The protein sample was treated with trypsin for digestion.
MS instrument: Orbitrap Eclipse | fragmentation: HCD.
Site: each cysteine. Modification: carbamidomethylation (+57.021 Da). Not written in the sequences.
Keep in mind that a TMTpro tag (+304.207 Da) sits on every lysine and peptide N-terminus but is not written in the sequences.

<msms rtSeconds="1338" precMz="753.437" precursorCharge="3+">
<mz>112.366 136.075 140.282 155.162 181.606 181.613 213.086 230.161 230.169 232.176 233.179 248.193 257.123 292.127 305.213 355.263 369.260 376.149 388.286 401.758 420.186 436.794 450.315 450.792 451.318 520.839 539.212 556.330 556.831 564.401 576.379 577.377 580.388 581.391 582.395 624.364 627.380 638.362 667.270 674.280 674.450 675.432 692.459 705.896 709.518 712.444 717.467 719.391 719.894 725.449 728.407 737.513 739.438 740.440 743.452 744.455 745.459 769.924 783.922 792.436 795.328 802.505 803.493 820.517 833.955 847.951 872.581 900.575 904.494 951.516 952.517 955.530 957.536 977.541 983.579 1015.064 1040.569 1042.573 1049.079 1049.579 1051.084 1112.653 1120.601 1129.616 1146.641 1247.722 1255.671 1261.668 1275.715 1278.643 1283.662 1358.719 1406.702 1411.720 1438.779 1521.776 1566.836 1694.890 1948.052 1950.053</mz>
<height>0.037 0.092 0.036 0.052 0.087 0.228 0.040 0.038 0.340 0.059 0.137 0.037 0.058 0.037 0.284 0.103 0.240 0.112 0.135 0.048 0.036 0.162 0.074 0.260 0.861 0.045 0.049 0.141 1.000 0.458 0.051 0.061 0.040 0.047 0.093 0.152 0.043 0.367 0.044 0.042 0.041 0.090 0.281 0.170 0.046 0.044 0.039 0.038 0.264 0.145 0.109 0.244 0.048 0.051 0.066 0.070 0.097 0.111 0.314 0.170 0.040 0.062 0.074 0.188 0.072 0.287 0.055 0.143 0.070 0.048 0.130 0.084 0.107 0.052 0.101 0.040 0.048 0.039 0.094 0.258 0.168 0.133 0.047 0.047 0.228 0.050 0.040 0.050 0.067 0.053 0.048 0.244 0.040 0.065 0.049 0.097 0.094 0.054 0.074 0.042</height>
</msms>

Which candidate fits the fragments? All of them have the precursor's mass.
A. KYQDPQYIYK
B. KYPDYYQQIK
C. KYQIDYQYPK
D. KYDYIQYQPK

The answer is KYPDYYQQIK, option B.

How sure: 99%
Peak annotations:
| m/z | ion |
|---|---|
| 556.831 | b4++ |
| 451.318 | y1 |
| 564.401 | y2 |
| 638.362 | b5++ |
| 783.922 | b7++ |
| 847.951 | b8++ |
| 305.213 | intact tag |
| 692.459 | y3 |
| 719.894 | b6++ |
| 450.792 | b2++ |
| 1358.719 | y8 |
| 737.513 | b1 |
| 369.260 | b1++ |
| 1146.641 | y6 |
| 820.517 | y4 |
| 900.575 | b2 |
| 1112.653 | b4 |
| 376.149 | int. YPD |
| 983.579 | y5 |
| 1521.776 | y9 |
| 1566.836 | b7 |
| 136.075 | Imm-Y |
| 675.432 | y3-NH3 |
| 803.493 | y4-NH3 |
| 904.494 | b9++ |
| 1275.715 | b5 |
| 802.505 | y4-H2O |
| 257.123 | int. QQ |
| 872.581 | a2 |
| 1694.890 | b8 |
| 1247.722 | a5 |
| 1261.668 | y7 |
| 539.212 | int. YPDY |
| 1438.779 | b6 |
| 1129.616 | y6-NH3 |
| 709.518 | a1 |
| 667.270 | int. PDYYQ |
| 674.450 | y3-H2O |
| 213.086 | int. PD |
| 795.328 | int. PDYYQQ |
| 292.127 | int. YQ |
| 420.186 | int. YQQ |